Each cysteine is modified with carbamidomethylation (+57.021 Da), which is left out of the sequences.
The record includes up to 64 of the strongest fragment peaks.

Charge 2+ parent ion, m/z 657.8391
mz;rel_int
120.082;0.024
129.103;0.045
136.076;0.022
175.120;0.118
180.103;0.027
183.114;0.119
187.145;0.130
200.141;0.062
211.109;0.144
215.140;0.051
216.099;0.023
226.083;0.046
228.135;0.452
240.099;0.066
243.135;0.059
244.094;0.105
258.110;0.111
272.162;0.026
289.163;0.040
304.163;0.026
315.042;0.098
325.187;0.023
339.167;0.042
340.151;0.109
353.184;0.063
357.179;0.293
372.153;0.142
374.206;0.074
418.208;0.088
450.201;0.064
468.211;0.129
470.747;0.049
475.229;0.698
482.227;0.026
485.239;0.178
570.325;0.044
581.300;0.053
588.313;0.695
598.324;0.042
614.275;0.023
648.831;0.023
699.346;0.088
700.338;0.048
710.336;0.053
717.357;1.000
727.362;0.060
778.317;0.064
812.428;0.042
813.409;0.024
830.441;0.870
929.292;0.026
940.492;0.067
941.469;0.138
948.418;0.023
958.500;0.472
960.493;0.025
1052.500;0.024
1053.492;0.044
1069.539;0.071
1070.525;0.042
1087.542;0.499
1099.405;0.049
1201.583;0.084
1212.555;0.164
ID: LNEQLELGNER (0.99)
Elemental formula: C54H91N17O21 | Monoisotopic mass: 1313.6575 Da | Mass error: +4.6 ppm | Explained intensity: 85% | Cleavages seen: 10 of 10 | Observed mass: 1313.664 Da
Peaks accounted for: 175.120 [y1] | 200.141 [a2] | 211.109 [b2-NH3] | 215.140 [int LE-CO] | 216.099 [int NE-CO] | 226.083 [int NE-H2O] | 228.135 [b2] | 240.099 [int EQ-H2O] | 243.135 [int LE] | 244.094 [int NE] | 258.110 [int EQ] | 304.163 [y2] | 339.167 [b3-H2O] | 340.151 [b3-NH3] | 357.179 [b3] | 372.153 [int NEQ] | 418.208 [y3] | 468.211 [b4-NH3] | 470.747 [y8-H2O++] | 475.229 [y4] | 485.239 [b4] | 570.325 [a5] | 581.300 [b5-NH3] | 588.313 [y5] | 598.324 [b5] | 648.831 [precursor-H2O++] | 699.346 [y6-H2O] | 710.336 [b6-NH3] | 717.357 [y6] | 727.362 [b6] | 812.428 [y7-H2O] | 813.409 [y7-NH3] | 830.441 [y7] | 940.492 [y8-H2O] | 941.469 [y8-NH3] | 958.500 [y8] | 1069.539 [y9-H2O] | 1070.525 [y9-NH3] | 1087.542 [y9] | 1201.583 [y10]

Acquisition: Sampled organism(s): Homo sapiens. For these spectra the fragmentation method was HCD.